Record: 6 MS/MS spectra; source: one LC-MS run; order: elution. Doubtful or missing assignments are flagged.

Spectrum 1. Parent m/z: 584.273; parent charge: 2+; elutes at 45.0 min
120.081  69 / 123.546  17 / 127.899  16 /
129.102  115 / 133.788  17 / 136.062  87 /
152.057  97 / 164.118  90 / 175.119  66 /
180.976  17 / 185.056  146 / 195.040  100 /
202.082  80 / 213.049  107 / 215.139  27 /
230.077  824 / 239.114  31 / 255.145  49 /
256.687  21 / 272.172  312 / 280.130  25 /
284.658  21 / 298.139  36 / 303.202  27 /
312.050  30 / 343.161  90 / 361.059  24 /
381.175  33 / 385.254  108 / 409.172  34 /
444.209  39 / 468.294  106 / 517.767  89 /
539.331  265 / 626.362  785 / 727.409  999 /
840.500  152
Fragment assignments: 175.119 y1 +R, 272.172 y2 +P, 385.254 y3 +L, 230.077 b2 +DN, 343.161 b3 +L, 444.209 b4 +T, 255.145 y2-NH3, 468.294 y4-H3PO4, 539.331 y5-H3PO4, 626.362 y6-H3PO4, 727.409 y7-H3PO4, 840.500 y8-H3PO4, 213.049 b2-NH3, 202.082 a2, 215.139 int LT
What it could be: {"DNLTSAT[+79.9663]LPR": 0.95}
Formula: C45H79N14O20P
Matched intensity: 78%

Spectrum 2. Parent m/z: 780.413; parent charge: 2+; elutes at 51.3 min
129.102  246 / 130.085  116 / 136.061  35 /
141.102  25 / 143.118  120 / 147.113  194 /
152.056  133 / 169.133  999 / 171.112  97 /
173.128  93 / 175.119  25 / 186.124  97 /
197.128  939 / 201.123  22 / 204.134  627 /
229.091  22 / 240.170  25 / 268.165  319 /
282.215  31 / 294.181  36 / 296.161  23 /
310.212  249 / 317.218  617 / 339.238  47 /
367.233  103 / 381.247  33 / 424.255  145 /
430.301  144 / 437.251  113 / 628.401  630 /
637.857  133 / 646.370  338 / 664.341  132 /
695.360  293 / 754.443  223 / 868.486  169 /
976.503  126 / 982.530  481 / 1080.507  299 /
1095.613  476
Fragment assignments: 147.113 y1 +K, 204.134 y2 +G, 317.218 y3 +L, 430.301 y4 +I, 628.401 y6 +PT, 1080.507 y10, 695.360 y13^2+ +PVI, 171.112 b2 +VA, 268.165 b3 +P, 367.233 b4 +V, 129.102 y1-H2O, 130.085 y1-NH3, 186.124 y2-H2O, 754.443 y8-H3PO4, 868.486 y9-H3PO4, 982.530 y10-H3PO4, 1095.613 y11-H3PO4, 646.370 y13-H3PO4^2+, 143.118 a2, 240.170 a3, 339.238 a4, 169.133 int PV-CO, 197.128 int PV, 229.091 int NN, 310.212 int PVI, 381.247 int APVI, 424.255 int PVIN
What it could be: {"VAPVINNGS[+79.9663]PTILGK": 0.99}
Formula: C66H115N18O23P
Matched intensity: 90%

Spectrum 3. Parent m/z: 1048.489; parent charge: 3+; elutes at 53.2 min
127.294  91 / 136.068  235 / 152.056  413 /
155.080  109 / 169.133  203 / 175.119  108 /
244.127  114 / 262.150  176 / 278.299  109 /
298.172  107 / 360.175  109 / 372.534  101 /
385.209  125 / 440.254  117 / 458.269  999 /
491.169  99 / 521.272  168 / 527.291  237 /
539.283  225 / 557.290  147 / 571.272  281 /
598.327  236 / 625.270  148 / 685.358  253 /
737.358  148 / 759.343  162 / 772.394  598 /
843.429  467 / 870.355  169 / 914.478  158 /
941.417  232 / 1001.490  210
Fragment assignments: 175.119 y1 +R, 262.150 y2 +S, 458.269 y4 +PV, 625.270 y5 +S[+79.9663], 870.355 y8 +SSA, 941.417 y9 +A, 385.209 b4, 557.290 b6 +TA, 759.343 b8 +SD, 440.254 y4-H2O, 527.291 y5-H3PO4, 598.327 y6-H3PO4, 685.358 y7-H3PO4, 772.394 y8-H3PO4, 843.429 y9-H3PO4, 914.478 y10-H3PO4, 1001.490 y11-H3PO4, 539.283 b6-H2O, 155.080 int GP, 244.127 int AAT, 571.272 int PVTASD
What it could be: {"TSPVTASDPAGPSYAAATLQASSAASSAS[+79.9663]PVSR": 0.90}
Formula: C128H208N37O53P
Matched intensity: 75%

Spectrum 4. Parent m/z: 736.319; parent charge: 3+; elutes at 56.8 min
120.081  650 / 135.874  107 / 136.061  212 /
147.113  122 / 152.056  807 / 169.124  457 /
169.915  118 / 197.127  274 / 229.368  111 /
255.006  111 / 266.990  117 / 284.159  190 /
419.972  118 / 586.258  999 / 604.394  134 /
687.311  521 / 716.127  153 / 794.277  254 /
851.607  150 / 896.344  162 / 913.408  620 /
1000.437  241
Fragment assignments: 147.113 y1 +K, 586.258 y4 +PY[+79.9663]V, 687.311 y5 +T, 913.408 y7 +PE, 1000.437 y8 +S, 197.127 int PV, 284.159 int PVS, 120.081 Imm-F
What it could be: {"ESMC[+57.0215]STPAFPVSPETPY[+79.9663]VK": 0.90}
Formula: C94H144N21O34PS2
Matched intensity: 55%

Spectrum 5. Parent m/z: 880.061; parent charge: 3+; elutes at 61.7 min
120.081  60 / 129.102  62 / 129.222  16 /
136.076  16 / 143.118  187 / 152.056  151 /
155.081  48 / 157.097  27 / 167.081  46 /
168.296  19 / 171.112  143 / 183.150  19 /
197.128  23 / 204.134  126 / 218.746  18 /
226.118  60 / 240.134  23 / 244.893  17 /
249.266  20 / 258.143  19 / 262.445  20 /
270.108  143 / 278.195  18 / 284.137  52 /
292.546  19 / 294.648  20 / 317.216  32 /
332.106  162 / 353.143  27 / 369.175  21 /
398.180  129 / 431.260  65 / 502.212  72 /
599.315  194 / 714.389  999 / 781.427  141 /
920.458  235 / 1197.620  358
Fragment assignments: 204.134 y2 +GK, 317.216 y3 +L, 431.260 y4 +N, 714.389 y6 +PW, 1197.620 y11, 599.315 y11^2+, 171.112 b2 +AV, 258.143 b3 +S, 502.212 b5 +ED, 129.102 y1-H2O, 240.134 b3-H2O, 369.175 b4-H2O, 143.118 a2, 155.081 int PG, 270.108 int PGD, 284.137 int PW, 332.106 int SED, 398.180 int PWN
What it could be: {"AVSEDVSNGSSGS[+79.9663]PSPGDTLPWNLGK": 0.45, "AVSEDVSNGSSGSPS[+79.9663]PGDTLPWNLGK": 0.15, "AVSEDVS[+79.9663]NGSSGSPSPGDTLPWNLGK": 0.10, "AVSEDVSNGS[+79.9663]SGSPSPGDTLPWNLGK": 0.10, "another sequence or form": 0.20}

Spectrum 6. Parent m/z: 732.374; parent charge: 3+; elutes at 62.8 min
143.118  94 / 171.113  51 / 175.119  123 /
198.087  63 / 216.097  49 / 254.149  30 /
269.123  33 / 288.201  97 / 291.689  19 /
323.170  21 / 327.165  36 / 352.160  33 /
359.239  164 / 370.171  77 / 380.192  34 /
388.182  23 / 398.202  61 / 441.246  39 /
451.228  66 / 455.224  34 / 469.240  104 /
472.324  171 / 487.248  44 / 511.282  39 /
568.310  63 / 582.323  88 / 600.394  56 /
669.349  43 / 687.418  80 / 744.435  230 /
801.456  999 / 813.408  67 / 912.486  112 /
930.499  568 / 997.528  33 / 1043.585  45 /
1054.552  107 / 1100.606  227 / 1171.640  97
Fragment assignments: 175.119 y1 +R, 288.201 y2 +L, 359.239 y3 +A, 472.324 y4 +L, 687.418 y6 +SQ, 744.435 y7 +G, 801.456 y8 +G, 930.499 y9 +E, 1043.585 y10 +L, 1100.606 y11 +G, 1171.640 y12 +A, 216.097 b3 +AGS, 388.182 b5 +AT, 487.248 b6 +V, 912.486 y9-H2O, 198.087 b3-H2O, 269.123 b4-H2O, 370.171 b5-H2O, 469.240 b6-H2O, 582.323 b7-H2O, 669.349 b8-H3PO4, 813.408 b10-H3PO4, 997.528 b12-H3PO4, 1054.552 b13-H3PO4, 143.118 int GL-CO, 171.113 int GL
What it could be: {"AGSATVLS[+79.9663]GSIAGLEGGSQLALR": 0.50, "AGSATVLSGS[+79.9663]IAGLEGGSQLALR": 0.45}

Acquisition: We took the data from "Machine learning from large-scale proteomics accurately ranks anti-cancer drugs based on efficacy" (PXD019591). The analysed material came from Homo sapiens. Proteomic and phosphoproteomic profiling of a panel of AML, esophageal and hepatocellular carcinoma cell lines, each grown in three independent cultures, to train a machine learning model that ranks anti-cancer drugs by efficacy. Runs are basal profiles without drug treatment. The digest was prepared with trypsin. The spectra were recorded on Q Exactive Plus.